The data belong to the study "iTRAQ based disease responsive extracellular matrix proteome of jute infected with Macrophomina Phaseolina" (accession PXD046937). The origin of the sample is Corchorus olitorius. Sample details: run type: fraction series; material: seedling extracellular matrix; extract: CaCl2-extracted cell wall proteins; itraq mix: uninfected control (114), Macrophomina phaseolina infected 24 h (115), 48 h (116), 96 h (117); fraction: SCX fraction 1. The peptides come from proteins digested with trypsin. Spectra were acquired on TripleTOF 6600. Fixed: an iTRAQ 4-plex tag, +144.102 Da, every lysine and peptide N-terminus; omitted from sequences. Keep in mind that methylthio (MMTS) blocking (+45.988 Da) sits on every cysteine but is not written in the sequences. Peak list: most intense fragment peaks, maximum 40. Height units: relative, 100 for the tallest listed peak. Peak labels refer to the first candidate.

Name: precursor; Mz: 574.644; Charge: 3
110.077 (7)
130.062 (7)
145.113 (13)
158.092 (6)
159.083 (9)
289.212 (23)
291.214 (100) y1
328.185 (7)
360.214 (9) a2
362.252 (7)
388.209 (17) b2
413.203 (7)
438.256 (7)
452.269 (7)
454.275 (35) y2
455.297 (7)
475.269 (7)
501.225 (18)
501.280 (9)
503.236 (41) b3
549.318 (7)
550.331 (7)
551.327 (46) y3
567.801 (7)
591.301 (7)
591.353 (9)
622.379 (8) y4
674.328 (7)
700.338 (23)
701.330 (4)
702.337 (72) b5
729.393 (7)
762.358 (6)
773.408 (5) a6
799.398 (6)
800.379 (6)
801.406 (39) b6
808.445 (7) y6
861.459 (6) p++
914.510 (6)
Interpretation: GWDAQVLGEAPYK (prob. 99%)
Molecular formula: C74[13C]6H120N18[15N]2O22
Calculated mass: 1720.9028 Da
Measured neutral mass: 1720.910 Da